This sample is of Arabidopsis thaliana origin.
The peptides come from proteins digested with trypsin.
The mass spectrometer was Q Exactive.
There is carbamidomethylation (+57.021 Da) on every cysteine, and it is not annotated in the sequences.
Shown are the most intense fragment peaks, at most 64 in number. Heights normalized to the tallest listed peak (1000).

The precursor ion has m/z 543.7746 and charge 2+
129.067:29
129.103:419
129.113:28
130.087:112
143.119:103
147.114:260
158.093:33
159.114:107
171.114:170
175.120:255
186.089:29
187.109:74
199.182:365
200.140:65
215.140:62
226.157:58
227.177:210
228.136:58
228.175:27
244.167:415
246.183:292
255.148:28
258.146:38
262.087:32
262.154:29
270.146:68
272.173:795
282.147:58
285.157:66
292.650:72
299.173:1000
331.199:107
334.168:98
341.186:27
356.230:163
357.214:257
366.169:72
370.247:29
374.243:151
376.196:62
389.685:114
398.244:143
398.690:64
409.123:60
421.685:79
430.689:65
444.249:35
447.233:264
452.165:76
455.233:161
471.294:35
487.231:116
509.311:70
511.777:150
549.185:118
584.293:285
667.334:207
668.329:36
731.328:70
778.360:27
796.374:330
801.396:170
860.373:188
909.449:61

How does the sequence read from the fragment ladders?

Precursor record: m/z 543.7746 | charge 2+ | neutral mass 1085.535 Da.

y fragments, read from the C-terminus, starting with one water and one proton (19.018):
y1 175.120: +156.102 = R
y2 262.154: +87.034 = S
y3 376.196: +114.042 = N
y4 447.233: +71.037 = A
y5 584.293: +137.060 = H
y6 731.328: +147.035 = M(+15.99)
y7 860.373: +129.045 = E
MH+ exceeds the last y ion by 226.17, corresponding to a mass that would fit L/I + L/I

That gives {226.17}EM[+15.9949]HANSR; these steps do not settle the rest.

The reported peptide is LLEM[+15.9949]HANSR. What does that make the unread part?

Gap 226.17 -> LL (226.168)
Calculated mass 1085.529 Da; observed 1085.535 Da.

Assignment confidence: 99%
Peak assignments:
- 129.11: imm. R
- 158.09: y1-NH3
- 175.12: y1
- 199.18: a2
- 227.18: b2
- 262.15: y2
- 292.65: y5++
- 334.17: y6-CH4SO++
- 366.17: y6++
- 376.20: y3
- 398.69: y7-CH4SO++
- 421.69: y7-H2O++
- 430.69: y7++
- 447.23: y4
- 455.23: y8-CH4SO++
- 487.23: y8++
- 511.78: prec-CH4SO++
- 584.29: y5
- 667.33: y6-CH4SO
- 731.33: y6
- 796.37: y7-CH4SO
- 860.37: y7